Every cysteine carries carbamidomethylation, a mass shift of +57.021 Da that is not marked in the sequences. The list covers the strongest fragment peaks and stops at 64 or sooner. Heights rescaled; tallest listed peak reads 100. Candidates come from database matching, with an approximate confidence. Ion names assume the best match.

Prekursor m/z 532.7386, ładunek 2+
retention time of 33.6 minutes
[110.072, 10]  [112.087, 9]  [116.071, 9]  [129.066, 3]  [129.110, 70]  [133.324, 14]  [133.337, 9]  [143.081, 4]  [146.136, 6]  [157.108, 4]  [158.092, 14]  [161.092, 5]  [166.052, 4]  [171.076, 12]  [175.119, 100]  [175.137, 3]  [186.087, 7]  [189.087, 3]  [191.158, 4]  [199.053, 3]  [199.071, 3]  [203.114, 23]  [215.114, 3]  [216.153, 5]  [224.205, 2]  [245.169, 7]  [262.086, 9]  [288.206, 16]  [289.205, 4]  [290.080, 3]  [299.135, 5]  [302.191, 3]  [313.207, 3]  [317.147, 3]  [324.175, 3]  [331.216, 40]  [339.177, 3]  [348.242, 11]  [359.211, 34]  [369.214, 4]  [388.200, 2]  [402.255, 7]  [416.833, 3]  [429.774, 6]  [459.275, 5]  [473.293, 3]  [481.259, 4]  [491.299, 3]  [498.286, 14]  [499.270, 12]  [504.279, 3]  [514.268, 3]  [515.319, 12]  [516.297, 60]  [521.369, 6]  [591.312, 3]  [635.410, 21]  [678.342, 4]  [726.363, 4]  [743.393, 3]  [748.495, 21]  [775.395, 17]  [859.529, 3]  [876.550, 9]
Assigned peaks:
imm(R-NH3): 112.087
y1-H2O: 157.108
y1-NH3: 158.092
y1: 175.119
a2: 262.086
y2: 288.206
b2: 290.080
y7²⁺: 388.200
y4: 504.279
y5: 591.312
y6: 678.342
y7: 775.395
Possible identities:
  CEPSSTDLR	99%
PTMs: only the fixed ones
Molecular formula: C41H69N13O18S
Monoisotopic mass: 1063.4604 Da
Error: +2.1 ppm
Bonds covered: 6 of 8
Residues whose order the peaks leave open: C1-E2, T6-D7

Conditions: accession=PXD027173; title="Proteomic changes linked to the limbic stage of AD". Source organism: Homo sapiens. Sample conditions: material: brain tissue, entorhinal cortex; clinical group: Alzheimer's disease (Braak stage III-IV); extract: NAS-d3 chemical acetylation, unenriched peptides (global proteome and acetylome). The peptides result from digestion with trypsin. The instrument was Q Exactive HF, and the fragmentation method was HCD.